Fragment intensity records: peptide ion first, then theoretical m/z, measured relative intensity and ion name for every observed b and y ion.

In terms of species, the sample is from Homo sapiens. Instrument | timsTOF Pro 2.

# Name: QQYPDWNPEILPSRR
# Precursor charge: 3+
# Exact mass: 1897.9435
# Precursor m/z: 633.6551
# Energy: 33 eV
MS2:
257.124; 7607 <b2>
371.240; 4238 <y6^2>
420.188; 3115 <b3>
484.288; 3296 <y8^2>
515.305; 6484 <y4>
541.309; 6738 <y9^2>
628.389; 4021 <y5>
632.267; 2934 <b5>
634.349; 5107 <y10^2>
691.862; 8622 <y11^2>
740.389; 9999 <y12^2>
741.473; 4057 <y6>
821.920; 5795 <y13^2>
885.950; 4384 <y14^2>
967.568; 4528 <y8>
//

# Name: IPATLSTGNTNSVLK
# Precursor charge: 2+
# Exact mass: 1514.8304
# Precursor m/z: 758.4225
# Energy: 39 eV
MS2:
282.181; 9901 <b3>
496.313; 7846 <b5>
684.393; 6459 <b7>
832.452; 9999 <y8>
933.500; 6362 <y9>
956.505; 4306 <b10>
1020.532; 5117 <y10>
1133.616; 3156 <y11>
//

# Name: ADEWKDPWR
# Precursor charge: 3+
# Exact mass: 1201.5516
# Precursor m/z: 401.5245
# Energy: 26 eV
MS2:
316.114; 4289 <b3>
351.190; 5829 <y5^2>
458.251; 9999 <y3>
508.751; 4318 <y7^2>
566.265; 4438 <y8^2>
573.278; 3786 <y4>
701.373; 3669 <y5>
887.452; 1953 <y6>
//

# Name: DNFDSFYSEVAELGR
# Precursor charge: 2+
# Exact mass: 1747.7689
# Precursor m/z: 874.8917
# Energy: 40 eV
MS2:
232.140; 9999 <y2>
345.224; 8070 <y3>
474.267; 8622 <y4>
492.173; 6757 <b4>
545.304; 8207 <y5>
579.205; 9862 <b5>
644.373; 9794 <y6>
726.273; 6274 <b6>
773.415; 6552 <y7>
860.447; 8344 <y8>
889.336; 6415 <b7>
1023.511; 5864 <y9>
1105.411; 4069 <b9>
1170.579; 6205 <y10>
1257.611; 8070 <y11>
1372.638; 9862 <y12>
//

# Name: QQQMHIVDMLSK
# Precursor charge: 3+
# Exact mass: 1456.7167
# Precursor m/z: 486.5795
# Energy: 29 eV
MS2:
234.145; 3991 <y2>
347.229; 5136 <y3>
385.183; 7475 <b3>
478.269; 9999 <y4>
490.735; 6928 <b8^2>
593.296; 1697 <y5>
653.282; 4221 <b5>
656.313; 4404 <b11^2>
692.365; 6010 <y6>
766.366; 5644 <b6>
805.449; 6699 <y7>
942.508; 4953 <y8>
//

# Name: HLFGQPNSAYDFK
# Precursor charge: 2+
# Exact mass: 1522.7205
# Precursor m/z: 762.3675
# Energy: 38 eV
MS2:
251.150; 7055 <b2>
294.181; 8969 <y2>
398.219; 9999 <b3>
409.208; 5703 <y3>
455.240; 8412 <b4>
572.271; 6357 <y4>
583.299; 8271 <b5>
643.309; 7568 <y5>
730.341; 4253 <y6>
794.394; 8598 <b7>
844.384; 5092 <y7>
881.426; 3925 <b8>
941.436; 8363 <y8>
952.464; 1776 <b9>
1069.495; 3879 <y9>
1115.527; 6308 <b10>
1126.516; 5141 <y10>
1230.554; 1495 <b11>
1273.585; 2990 <y11>
1386.669; 1215 <y12>
//

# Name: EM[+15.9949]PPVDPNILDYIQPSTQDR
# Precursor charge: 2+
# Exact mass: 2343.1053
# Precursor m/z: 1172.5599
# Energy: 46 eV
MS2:
519.252; 2079 <y4>
703.337; 3835 <y6>
831.396; 9999 <y7>
1107.543; 2330 <y9>
1641.783; 3476 <b14>
//

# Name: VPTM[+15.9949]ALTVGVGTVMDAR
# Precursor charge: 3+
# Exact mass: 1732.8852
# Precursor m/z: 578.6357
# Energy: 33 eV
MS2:
492.223; 3998 <y4>
516.249; 9999 <b5>
629.333; 6556 <b6>
749.361; 3359 <y7>
829.449; 6877 <b8>
886.470; 6319 <b9>
905.451; 6798 <y9>
//

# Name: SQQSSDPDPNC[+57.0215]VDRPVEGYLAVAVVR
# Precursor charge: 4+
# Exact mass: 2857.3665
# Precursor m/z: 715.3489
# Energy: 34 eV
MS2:
344.156; 7651 <b3>
373.256; 9999 <y3>
431.188; 5019 <b4>
444.293; 8988 <y4>
543.361; 8300 <y5>
614.398; 8905 <y6>
633.247; 6762 <b6>
714.920; 6884 <y13^2>
727.482; 3603 <y7>
772.433; 5790 <y14^2>
821.967; 5180 <y15^2>
845.327; 5102 <b8>
890.546; 2307 <y8>
901.983; 5668 <y16^2>
947.567; 3359 <y9>
956.411; 5707 <b17^2>
959.004; 4575 <y17^2>
984.921; 5102 <b18^2>
1007.531; 6152 <y18^2>
1065.044; 4777 <y19^2>
1113.570; 8944 <y20^2>
1158.514; 5507 <b21^2>
1315.522; 5263 <b12>
//

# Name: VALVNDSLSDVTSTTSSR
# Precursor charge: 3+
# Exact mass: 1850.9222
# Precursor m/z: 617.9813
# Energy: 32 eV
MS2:
284.197; 3986 <b3>
370.183; 9052 <y7^2>
450.231; 4594 <y4>
551.278; 5473 <y5>
638.310; 9999 <y6>
739.358; 8647 <y7>
784.874; 7768 <y15^2>
812.451; 6352 <b8>
838.427; 7499 <y8>
953.453; 5268 <y9>
1040.485; 4594 <y10>
//

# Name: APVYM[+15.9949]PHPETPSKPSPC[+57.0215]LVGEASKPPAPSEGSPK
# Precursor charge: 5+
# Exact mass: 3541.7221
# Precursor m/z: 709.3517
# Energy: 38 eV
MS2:
483.748; 9999 <y10^2>
604.294; 4855 <y6>
701.346; 5029 <y7>
719.862; 5546 <y15^2>
869.436; 5029 <y9>
966.489; 7284 <y10>
//

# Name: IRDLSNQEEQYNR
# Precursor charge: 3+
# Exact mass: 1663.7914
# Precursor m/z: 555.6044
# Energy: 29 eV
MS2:
414.222; 7773 <b7^2>
452.225; 6635 <y3>
478.743; 7299 <b8^2>
483.717; 8813 <y7^2>
498.303; 7250 <b4>
543.265; 9999 <b9^2>
580.284; 2512 <y4>
585.336; 5073 <b5>
699.378; 5024 <b6>
709.326; 6254 <y5>
827.437; 5639 <b7>
838.369; 6113 <y6>
956.480; 5356 <b8>
//

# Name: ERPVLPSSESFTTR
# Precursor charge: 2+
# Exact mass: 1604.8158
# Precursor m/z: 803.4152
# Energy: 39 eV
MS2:
276.167; 9374 <y2>
611.315; 8056 <y5>
866.473; 1528 <b8>
1011.474; 5209 <y9>
1223.627; 9999 <y11>
1320.679; 8124 <y12>
//